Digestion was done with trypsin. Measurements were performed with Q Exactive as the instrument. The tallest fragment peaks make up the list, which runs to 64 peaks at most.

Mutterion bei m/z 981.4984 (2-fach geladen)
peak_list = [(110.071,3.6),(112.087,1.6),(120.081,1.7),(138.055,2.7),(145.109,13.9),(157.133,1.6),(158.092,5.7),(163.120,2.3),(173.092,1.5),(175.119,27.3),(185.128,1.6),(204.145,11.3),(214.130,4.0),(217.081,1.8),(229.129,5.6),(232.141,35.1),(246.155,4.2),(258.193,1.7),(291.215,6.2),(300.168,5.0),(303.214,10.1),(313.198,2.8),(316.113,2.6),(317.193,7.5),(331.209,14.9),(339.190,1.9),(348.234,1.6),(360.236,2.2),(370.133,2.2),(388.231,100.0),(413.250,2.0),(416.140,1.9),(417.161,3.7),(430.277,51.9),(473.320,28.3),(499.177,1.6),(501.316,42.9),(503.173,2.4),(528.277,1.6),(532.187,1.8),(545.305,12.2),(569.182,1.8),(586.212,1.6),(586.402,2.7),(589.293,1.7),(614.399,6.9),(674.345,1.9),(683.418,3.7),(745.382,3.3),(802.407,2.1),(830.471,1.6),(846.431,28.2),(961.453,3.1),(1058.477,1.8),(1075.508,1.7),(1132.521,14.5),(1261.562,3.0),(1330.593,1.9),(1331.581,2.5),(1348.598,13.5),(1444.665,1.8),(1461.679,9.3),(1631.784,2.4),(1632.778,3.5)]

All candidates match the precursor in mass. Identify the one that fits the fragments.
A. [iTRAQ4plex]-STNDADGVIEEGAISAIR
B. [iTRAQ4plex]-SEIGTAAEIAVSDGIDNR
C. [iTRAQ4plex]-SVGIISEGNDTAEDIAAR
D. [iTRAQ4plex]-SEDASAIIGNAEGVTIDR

C fits best. b and y ions with a match: 2 for A, 2 for B, 21 for C and 2 for D.

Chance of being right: 0.99
Peak labels:
b3 388.23
y4 430.28
b4 501.32
b1 232.14
a4 473.32
y8 846.43
y1 175.12
b2 331.21
y11 1132.52
cleaved tag 145.11
y13 1348.60
y5 545.31
a1 204.15
a2 303.21
y14 1461.68
y3 317.19
b5 614.40
y1-NH3 158.09
y2-NH3 229.13
y3-NH3 300.17
y2 246.16
internal DTAE 417.16
b6-H2O 683.42
y16 13C 1632.78
y7 745.38
y9 961.45
y12 1261.56
b2-H2O 313.20
a5 586.40
internal AED 316.11
y13-NH3 1331.58
y16 1631.78
a3 360.24
y4-NH3 413.25
y6 674.35
y13-H2O 1330.59
internal EGND 416.14
internal SE 217.08
y10-NH3 1058.48
y14-NH3 1444.67
y10 1075.51
y5-NH3 528.28
immonium R-NH3 112.09
internal IA-CO 157.13
b7 830.47
internal IA 185.13
internal TA 173.09